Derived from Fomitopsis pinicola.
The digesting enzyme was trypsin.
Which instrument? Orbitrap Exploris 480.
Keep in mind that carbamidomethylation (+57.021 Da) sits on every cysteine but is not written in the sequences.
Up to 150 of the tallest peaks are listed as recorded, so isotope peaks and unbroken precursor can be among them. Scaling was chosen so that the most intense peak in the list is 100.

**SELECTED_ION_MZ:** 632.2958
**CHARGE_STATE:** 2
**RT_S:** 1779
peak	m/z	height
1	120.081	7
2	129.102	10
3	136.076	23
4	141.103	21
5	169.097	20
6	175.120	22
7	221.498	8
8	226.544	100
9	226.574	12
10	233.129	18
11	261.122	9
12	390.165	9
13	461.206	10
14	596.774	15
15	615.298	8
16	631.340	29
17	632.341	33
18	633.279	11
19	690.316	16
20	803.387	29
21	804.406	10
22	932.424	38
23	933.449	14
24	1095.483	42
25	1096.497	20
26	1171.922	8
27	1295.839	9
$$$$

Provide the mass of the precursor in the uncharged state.
1262.577 Da, where the mass equals 2 times (m/z − 1.00728).

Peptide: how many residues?
Residue count: 10.

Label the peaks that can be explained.
y8 (1095.48) | y7 (932.42) | y6 (803.39) | Imm-Y (136.08) | y1 (175.12) | a2 (141.10) | b2 (169.10) | internal-PY-28 (233.13) | y5 (690.32) | y9(2+) (596.77) | b4 (461.21) | internal-PYE (390.17) | internal-PY (261.12)

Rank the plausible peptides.
APYELEEQER
Posterior probability: 99%
Alternatives: none close